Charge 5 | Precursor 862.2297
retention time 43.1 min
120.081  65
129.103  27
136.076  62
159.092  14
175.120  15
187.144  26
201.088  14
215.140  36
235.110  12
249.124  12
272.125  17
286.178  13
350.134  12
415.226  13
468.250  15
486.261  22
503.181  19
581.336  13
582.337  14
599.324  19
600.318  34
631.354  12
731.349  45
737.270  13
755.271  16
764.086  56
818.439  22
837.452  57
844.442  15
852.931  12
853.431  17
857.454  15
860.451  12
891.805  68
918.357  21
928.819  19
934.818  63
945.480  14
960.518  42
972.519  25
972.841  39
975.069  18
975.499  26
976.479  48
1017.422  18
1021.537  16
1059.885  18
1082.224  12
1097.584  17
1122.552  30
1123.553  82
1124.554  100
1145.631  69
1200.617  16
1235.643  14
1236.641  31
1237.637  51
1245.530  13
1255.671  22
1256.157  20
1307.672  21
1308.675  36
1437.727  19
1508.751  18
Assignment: EFEDYAYVLDFLEYGYPEDTRPLHQKKPIAQAFGEK
Reliability: fairly high, 90%
Alternative assignments: none close
Mods: none
Formula: C201H288N46O60
Calculated monoisotopic mass: 4306.0899 Da
Mass error: +5.2 ppm
Share of listed intensity explained: 43%
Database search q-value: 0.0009
Protein's organism: Methanococcus maripaludis
Order not shown by the fragments: E1-Y7, P17-D19, T20-K27, P28-K36
Assigned peaks: 1145.63 [y20^2+], 891.81 [y23^3+], 120.08 [imm. F], 934.82 [y24^3+], 136.08 [imm. Y], 837.45 [y22^3+], 764.09 [y20^3+], 960.52 [y9], 129.10 [y1-H2O], 972.52 [y25^3+], 1255.67 [y22^2+], 818.44 [y21^3+], 918.36 [b7], 503.18 [b4-H2O], 975.07 [y17^2+], 1059.89 [y27^3+], 1017.42 [b8], 1097.58 [y28^3+], 1021.54 [y26^3+], 1245.53 [b10], 737.27 [b6-H2O], 235.11 [internal YA], 249.12 [a2]

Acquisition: Organisms in this study: Nitratidesulfovibrio vulgaris str. Hildenborough and Methanococcus maripaludis S2. Experimental condition: material: whole cells; medium: CCMA medium, anaerobic, 37 °C; time: stationary phase. The digestion used trypsin. Data were collected with HCD fragmentation on Orbitrap Exploris 480.